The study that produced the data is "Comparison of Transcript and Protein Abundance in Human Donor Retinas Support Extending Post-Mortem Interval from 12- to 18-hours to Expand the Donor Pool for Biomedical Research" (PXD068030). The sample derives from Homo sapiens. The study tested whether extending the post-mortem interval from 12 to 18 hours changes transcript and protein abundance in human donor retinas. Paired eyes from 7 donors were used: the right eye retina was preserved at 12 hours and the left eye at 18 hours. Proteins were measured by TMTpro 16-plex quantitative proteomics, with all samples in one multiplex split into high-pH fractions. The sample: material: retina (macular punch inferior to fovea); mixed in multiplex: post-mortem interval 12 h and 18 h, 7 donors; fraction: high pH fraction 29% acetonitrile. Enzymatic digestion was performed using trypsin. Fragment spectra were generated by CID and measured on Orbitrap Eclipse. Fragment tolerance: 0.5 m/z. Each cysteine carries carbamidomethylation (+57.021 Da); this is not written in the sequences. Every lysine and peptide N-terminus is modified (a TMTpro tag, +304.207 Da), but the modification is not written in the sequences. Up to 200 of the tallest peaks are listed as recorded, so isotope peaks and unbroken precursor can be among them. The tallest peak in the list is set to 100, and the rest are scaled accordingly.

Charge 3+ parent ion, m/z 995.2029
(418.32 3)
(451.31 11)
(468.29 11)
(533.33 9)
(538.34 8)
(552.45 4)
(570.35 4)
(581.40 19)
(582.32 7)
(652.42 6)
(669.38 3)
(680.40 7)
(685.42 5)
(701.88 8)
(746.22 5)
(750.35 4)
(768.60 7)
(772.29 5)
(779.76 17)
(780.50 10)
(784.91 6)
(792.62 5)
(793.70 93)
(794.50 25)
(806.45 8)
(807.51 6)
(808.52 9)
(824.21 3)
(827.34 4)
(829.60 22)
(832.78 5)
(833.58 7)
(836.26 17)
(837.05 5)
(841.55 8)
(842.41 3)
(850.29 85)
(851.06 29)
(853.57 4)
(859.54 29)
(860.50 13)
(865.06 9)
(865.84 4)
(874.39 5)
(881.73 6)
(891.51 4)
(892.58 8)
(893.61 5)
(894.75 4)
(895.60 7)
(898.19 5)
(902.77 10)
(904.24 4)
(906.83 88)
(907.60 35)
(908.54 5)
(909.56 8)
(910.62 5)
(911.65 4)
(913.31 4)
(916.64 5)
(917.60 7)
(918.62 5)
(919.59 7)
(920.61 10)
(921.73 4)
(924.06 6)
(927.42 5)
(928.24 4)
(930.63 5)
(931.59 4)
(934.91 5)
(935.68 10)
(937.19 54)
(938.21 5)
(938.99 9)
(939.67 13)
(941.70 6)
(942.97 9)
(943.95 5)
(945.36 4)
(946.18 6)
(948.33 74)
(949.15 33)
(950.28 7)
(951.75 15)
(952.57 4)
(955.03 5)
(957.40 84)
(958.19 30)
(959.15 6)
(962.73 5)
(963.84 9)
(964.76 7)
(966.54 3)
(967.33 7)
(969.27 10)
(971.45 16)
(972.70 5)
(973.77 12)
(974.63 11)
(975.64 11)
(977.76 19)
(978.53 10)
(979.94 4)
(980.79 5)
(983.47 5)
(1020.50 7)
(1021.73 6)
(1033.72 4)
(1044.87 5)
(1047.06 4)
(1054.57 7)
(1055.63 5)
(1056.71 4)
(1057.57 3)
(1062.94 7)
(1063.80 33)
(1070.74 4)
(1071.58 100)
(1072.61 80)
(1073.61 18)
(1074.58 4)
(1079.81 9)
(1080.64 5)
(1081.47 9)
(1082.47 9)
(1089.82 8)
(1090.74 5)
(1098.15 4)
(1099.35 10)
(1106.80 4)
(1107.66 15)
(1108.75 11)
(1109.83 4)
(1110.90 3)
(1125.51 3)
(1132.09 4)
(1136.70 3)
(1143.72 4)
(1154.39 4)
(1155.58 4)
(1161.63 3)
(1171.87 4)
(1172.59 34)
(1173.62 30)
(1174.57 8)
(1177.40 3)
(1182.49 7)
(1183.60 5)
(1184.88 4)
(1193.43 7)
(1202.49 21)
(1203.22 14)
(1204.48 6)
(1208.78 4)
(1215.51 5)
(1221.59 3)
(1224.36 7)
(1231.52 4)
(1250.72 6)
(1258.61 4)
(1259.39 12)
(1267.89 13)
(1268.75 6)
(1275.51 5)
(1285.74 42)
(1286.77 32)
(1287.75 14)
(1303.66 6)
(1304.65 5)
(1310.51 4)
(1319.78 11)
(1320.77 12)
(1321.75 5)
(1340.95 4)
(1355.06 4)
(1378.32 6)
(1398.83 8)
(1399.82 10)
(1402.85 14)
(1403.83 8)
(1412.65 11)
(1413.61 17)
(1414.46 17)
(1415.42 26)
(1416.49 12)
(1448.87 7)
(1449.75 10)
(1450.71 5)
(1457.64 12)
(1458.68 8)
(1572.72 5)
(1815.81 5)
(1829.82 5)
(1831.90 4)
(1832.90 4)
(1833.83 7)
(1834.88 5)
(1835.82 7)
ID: YLPGAITSPDEHILTPDSSFSK
Posterior probability: 0.99
Competing matches: -
Modifications: only the fixed ones | Elemental formula: C123[13C]14H213N27[15N]4O42 | Calculated mass: 2982.5835 Da | Error: +1.1 ppm | Share of listed intensity explained: 41% | Backbone bonds with an ion: 15 of 21 | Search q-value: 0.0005 | Source protein: Microtubule-associated protein 1A (MAP1A, P78559) | Protein positions: 1304-1325 | Precursor neutral mass: 2982.587 Da
What each peak is: 451.31 [y1]; 468.29 [b1]; 538.34 [y2]; 581.40 [b2]; 582.32 [b2 isotope]; 685.42 [y3]; 793.70 [b12^2+]; 806.45 [b5]; 850.29 [b13^2+]; 859.54 [y5]; 860.50 [y5 isotope]; 906.83 [b14^2+]; 919.59 [b6]; 938.99 [y14^2+]; 948.33 [b15-18^2+]; 957.40 [b15^2+]; 1071.58 [y7]; 1072.61 [y7 isotope]; 1107.66 [b8]; 1108.75 [b8 isotope]; 1172.59 [y8]; 1173.62 [y8 isotope]; 1202.49 [y20^2+]; 1285.74 [y9]; 1286.77 [y9 isotope]; 1319.78 [b10]; 1320.77 [b10 isotope]; 1398.83 [y10]; 1448.87 [b11]